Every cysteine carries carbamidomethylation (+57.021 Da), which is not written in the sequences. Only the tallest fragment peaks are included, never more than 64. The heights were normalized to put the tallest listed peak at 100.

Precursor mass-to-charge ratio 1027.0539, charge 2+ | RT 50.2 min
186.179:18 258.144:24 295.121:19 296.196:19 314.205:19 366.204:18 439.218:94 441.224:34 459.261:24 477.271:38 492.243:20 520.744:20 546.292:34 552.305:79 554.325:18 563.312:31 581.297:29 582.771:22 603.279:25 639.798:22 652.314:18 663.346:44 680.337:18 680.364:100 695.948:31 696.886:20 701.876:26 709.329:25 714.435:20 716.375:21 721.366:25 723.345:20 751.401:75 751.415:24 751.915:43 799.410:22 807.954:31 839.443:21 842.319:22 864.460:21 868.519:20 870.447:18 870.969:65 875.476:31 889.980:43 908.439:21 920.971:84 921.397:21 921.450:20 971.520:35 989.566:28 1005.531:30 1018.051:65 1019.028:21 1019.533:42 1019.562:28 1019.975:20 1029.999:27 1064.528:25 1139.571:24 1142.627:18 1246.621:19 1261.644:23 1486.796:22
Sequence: unassigned
Measured neutral mass: 2052.093 Da

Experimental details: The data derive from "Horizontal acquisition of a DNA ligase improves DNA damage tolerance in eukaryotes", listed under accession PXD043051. Sampled organism(s): Adineta vaga. Conditions of this sample: material: whole animal soluble protein extract. The proteins were cleaved with trypsin. The experiment used timsTOF Pro as its mass spectrometer.